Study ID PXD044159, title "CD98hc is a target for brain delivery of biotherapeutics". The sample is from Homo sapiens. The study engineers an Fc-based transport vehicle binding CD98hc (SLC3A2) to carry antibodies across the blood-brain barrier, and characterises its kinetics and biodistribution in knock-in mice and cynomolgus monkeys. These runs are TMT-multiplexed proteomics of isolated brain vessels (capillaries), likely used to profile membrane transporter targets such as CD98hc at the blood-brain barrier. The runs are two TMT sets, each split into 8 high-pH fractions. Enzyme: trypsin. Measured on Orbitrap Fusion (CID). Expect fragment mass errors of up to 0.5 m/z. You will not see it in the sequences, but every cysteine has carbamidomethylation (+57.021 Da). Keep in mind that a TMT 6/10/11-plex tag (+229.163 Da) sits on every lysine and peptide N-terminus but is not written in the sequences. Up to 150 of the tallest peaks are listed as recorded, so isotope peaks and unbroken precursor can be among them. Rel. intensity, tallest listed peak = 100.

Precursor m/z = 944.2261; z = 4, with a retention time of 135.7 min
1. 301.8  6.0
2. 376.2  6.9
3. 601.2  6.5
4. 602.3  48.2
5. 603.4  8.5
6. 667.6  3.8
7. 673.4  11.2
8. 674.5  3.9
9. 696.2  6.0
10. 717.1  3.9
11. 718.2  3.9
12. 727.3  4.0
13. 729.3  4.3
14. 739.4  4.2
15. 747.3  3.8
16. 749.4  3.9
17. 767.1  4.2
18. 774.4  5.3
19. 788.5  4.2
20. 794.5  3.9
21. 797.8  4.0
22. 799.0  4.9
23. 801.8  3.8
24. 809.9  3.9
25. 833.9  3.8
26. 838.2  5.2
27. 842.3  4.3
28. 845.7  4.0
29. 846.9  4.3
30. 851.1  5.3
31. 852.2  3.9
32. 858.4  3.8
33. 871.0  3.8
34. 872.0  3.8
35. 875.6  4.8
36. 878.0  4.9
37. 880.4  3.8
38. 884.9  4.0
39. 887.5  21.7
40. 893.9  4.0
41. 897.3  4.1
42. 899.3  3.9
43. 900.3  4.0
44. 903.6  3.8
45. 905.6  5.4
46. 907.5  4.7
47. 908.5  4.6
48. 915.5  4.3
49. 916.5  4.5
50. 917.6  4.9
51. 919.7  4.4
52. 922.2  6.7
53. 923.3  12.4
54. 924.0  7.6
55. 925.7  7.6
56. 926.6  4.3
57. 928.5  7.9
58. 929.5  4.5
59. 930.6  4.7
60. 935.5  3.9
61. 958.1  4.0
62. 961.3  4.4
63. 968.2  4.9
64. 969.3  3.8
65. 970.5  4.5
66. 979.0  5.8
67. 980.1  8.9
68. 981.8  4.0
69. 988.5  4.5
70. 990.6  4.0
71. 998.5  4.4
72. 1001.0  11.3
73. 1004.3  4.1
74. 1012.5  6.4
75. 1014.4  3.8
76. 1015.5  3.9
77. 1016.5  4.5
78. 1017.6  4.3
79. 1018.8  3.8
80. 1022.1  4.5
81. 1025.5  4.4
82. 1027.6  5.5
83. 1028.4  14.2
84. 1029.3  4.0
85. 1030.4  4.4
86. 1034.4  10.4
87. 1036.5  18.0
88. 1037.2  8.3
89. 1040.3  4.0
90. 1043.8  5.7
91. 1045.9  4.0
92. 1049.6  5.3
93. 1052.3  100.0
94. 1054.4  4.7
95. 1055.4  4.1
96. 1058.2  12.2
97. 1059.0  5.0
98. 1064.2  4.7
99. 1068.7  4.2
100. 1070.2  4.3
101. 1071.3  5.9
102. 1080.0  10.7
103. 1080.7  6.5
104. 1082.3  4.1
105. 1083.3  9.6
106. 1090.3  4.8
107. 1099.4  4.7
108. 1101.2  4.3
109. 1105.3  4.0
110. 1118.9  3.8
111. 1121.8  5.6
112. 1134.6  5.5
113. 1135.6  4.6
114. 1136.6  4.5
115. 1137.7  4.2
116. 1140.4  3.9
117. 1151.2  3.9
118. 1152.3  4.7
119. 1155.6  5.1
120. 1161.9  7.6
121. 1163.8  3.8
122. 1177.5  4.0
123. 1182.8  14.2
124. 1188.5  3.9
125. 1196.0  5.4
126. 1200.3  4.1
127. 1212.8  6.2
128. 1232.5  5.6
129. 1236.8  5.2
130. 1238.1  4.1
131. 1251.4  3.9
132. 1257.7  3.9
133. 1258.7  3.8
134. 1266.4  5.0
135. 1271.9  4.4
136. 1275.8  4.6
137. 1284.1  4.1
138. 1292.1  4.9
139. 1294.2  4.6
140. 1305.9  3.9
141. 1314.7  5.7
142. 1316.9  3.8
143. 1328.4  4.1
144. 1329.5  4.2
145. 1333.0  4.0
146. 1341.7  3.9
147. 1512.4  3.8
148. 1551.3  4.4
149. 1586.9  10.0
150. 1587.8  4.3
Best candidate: SVGGSEHPPQWSPNGVLLSPEDEEELTAPEK (confidence 99%)
Modified residues: only the fixed ones; Monoisotopic mass: 3772.8838 Da; Intensity explained: 17%; Taxon: Homo sapiens; Neutral mass: 3772.875 Da
Fragment matches: 376.2 -> y1, 602.3 -> y3, 673.4 -> y4, 674.5 -> y4 isotope, 774.4 -> y5, 887.5 -> y6, 923.3 -> b16^2+, 980.1 -> b17^2+, 1016.5 -> y7, 1036.5 -> b18^2+, 1080.0 -> b19^2+, 1586.9 -> b28^2+